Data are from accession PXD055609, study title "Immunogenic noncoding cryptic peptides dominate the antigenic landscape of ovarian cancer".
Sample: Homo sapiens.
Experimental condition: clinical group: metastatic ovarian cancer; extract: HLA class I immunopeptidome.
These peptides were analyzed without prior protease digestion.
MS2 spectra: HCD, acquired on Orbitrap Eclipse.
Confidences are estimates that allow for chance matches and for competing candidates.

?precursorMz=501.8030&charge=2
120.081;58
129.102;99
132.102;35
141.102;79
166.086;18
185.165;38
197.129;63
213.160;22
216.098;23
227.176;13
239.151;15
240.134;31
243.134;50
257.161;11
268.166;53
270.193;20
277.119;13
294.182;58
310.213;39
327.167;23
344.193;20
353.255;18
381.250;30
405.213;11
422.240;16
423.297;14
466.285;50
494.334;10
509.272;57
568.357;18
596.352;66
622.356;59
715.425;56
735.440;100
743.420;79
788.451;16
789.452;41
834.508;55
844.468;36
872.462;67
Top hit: APVLLSQKF [99%]
Mods: none
Formula: C48H79N11O12
Precursor error: +0.5 ppm
Matched intensity: 58%
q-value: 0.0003
Protein match: Probable ATP-dependent RNA helicase DDX60 (DDX60, Q8IY21)
Order taken from the database: none
Ions assigned:
120.081: imm. F
141.102: a2
166.086: y1
185.165: int VL-CO
197.129: int PV
213.160: int VL
216.098: int SQ
227.176: int LL
257.161: int QK
268.166: b3
294.182: y2
310.213: int PVL
344.193: int SQK
353.255: a4
381.250: b4
405.213: y3-NH3
422.240: y3
423.297: int PVLL
466.285: y8(2+)
494.334: b5
509.272: y4
622.356: y5
735.440: y6
834.508: y7